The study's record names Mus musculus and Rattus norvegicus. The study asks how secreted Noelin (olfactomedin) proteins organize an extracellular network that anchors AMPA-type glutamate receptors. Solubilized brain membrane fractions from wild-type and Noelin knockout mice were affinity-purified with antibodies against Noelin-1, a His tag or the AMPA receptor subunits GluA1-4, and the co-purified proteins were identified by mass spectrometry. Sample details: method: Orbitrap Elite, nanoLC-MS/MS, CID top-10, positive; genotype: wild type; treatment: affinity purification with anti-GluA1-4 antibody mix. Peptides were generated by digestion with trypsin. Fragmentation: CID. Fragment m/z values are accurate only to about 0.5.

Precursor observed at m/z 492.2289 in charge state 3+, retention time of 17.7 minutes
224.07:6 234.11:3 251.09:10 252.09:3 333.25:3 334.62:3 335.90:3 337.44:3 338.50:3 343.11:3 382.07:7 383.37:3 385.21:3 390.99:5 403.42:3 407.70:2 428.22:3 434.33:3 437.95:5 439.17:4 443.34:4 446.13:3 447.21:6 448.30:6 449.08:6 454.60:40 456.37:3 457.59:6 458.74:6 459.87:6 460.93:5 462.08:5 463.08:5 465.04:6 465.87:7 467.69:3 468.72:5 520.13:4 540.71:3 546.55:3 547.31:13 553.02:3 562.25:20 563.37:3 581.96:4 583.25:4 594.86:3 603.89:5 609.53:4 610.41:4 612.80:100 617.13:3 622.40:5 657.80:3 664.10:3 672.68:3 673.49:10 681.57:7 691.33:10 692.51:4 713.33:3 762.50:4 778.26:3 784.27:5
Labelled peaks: 447.21 [y4], 562.25 [y5 +N(deam)], 691.33 [y6 +E], 547.31 [y10++], 612.80 [y11++ +M], 454.60 [y12+++ +H], 251.09 [b2 +IH], 784.27 [b7], 563.37 [y5 M+1], 692.51 [y6 M+1]
Match: IHMGNC(cam)AEN(deam)TAKK (near certain, 98%)
Elemental formula: C59H99N19O21S2
Calculated monoisotopic mass: 1473.6704 Da
Matched intensity: 49%
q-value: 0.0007
Measured neutral mass: 1473.665 Da